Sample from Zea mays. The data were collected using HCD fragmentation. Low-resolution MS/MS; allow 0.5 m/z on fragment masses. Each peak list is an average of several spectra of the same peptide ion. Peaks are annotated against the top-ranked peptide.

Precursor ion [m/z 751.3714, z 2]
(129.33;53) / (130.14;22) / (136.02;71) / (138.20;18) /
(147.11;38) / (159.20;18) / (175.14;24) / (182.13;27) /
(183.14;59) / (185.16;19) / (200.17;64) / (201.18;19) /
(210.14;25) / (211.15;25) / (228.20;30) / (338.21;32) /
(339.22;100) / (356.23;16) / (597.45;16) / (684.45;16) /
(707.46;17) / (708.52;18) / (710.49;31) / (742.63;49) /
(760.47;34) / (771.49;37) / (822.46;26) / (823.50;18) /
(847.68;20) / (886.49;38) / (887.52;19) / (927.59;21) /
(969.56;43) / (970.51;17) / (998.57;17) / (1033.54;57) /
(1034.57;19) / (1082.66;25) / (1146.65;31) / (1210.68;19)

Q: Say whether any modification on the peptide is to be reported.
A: Yes. Present: oxidation on M8.

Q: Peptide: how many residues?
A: Its length is 12 residues.

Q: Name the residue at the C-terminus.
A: Lysine (K).

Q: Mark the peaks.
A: 136.02 [immonium Y], 147.11 [y1+], 200.17 [a2+], 210.14 [b2-H2O+], 211.15 [b2-NH3+], 228.20 [b2+], 338.21 [b3-H2O+], 339.22 [b3-NH3+], 356.23 [b3+], 684.45 [y5+], 742.63 [precursor-H2O++], 771.49 [y6+], 886.49 [y7+], 887.52 [y7+ 13C], 1033.54 [y8+], 1034.57 [y8+ 13C], 1146.65 [y9+]

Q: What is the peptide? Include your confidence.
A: {"QVQLFDSM[+15.9949]NYLK": 0.99}

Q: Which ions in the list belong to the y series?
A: y1, y5, y6, y7, y8 and y9.

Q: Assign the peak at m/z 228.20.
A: At m/z 228.20: b2+, corresponding to the first 2 residues (QV), charge 1+.